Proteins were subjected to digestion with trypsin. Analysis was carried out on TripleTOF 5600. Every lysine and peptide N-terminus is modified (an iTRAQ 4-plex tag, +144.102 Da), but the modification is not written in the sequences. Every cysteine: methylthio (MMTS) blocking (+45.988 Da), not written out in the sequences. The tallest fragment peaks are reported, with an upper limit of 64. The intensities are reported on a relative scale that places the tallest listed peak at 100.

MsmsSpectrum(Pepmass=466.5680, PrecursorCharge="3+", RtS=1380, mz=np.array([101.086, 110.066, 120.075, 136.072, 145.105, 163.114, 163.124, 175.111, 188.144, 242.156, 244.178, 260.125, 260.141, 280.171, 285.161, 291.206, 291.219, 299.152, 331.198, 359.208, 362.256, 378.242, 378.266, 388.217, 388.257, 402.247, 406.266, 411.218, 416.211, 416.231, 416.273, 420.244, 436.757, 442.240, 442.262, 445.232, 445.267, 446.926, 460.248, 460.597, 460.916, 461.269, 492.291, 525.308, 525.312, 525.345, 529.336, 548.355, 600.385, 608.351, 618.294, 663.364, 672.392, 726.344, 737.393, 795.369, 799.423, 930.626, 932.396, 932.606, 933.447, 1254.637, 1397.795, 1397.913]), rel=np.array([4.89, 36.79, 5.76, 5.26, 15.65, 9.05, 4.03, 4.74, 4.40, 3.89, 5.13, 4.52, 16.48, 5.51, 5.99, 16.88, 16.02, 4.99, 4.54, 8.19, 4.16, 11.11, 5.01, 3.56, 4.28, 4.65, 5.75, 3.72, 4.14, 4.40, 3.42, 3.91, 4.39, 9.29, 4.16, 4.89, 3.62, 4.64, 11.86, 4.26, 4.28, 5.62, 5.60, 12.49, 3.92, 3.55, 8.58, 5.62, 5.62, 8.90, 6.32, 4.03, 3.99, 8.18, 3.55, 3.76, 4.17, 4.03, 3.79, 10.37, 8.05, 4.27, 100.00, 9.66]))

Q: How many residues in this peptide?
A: A total of 9 residues.

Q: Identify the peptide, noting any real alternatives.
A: DVTHEM(ox)FSK
Assignment confidence: 99%

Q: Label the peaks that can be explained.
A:
mz,ion
260.141,b1
291.219,y1
299.152,b4++
359.208,b2
378.242,y2
442.240,b3-H2O
445.232,precursor-CH4SO+++
460.248,b3
525.312,y3
608.351,y4-CH4SO
726.344,b5
737.393,y5-CH4SO

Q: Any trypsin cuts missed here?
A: Count: 0.